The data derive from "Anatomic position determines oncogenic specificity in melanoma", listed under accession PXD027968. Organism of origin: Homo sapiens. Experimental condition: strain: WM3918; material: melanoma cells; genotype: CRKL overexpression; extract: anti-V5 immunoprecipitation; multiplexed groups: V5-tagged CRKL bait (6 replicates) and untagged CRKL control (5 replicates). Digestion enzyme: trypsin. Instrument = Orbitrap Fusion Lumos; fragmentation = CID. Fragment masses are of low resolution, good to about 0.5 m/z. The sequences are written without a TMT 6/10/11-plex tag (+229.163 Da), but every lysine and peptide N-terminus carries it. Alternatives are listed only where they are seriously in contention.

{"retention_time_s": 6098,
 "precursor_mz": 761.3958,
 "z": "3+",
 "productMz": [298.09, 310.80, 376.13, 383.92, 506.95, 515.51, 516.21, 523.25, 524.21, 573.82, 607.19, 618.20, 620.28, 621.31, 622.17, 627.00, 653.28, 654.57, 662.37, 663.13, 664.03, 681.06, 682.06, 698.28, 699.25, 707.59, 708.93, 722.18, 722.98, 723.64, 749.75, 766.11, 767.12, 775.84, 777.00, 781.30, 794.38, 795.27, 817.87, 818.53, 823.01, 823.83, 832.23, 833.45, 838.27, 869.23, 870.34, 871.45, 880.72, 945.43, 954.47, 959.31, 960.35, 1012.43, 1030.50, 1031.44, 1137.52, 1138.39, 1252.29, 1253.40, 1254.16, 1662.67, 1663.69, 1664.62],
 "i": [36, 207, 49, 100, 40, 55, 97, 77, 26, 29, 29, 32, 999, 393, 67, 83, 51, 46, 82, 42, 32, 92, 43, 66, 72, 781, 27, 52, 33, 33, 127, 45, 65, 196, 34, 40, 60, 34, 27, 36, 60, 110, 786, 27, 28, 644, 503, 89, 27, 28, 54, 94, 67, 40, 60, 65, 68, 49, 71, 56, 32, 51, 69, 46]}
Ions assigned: y(3)++ at 310.80 | y(1) at 376.13 | y(7)++ at 516.21 | y(2) at 523.25 | y(2) isotope at 524.21 | b(3) at 607.19 | y(3) at 620.28 | y(3) isotope at 621.31 | b(9)++ at 627.00 | b(10)-H2O++ at 653.28 | b(10)++ at 662.37 | y(11)++ at 707.59 | b(4) at 722.18 | b(12)++ at 775.84 | b(13)++ at 832.23 | y(13)++ at 838.27 | b(5) at 869.23 | y(6) at 959.31 | y(6) isotope at 960.35 | y(7)-H2O at 1012.43 | y(7) at 1030.50 | b(8) at 1137.52 | b(8) isotope at 1138.39 | b(9) at 1252.29 | b(9) isotope at 1253.40 | b(13) at 1662.67
Peptide call: TLYDFPGNDAE(-h2o)DLPFK
Confidence in the match: 45%
Alternatives: TLYDFPGNDAED(-h2o)LPFK (confidence 45%)
Taxon: Homo sapiens